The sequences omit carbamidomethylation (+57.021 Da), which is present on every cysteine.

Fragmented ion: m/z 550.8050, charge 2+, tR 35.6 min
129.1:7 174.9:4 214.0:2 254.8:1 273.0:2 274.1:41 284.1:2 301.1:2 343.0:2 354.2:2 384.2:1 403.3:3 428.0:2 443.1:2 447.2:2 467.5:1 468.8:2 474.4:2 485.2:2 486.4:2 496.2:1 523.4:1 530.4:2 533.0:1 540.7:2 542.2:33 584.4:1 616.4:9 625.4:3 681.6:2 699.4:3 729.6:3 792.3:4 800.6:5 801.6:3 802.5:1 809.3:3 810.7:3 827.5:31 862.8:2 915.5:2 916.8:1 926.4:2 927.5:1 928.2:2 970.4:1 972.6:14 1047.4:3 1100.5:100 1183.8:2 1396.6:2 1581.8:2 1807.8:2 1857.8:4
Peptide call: KGDAINVEVR (99%)
Modified residues: none; Precursor error: -2.8 ppm; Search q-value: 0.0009; Source protein: DUF5666 domain-containing protein (dnm_004990, A0A975BFF6); Location: 269-278; Measured neutral mass: 1099.595 Da
Identified fragments:
y1	174.9
y2	274.1
y3	403.3
y5	616.4
y6	729.6
y7	800.6
y8	915.5
y9	972.6
b8	827.5
b9	926.4
b8-H2O	809.3
a3	273.0
prec-H2O++	542.2
y7 M+1	801.6
b9 M+1	927.5

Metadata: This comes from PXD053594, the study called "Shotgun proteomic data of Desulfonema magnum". The sample was taken from Desulfonema magnum str. Montpellier. Sample conditions: material: cells; medium: 4-hydroxybenzoate; extract: whole-cell lysate, in-solution tryptic digest (shotgun). The protein sample was treated with trypsin for digestion. Instrument for these spectra: Bruker Daltonics amaZon series. Fragment masses are of low resolution, good to about 0.5 m/z.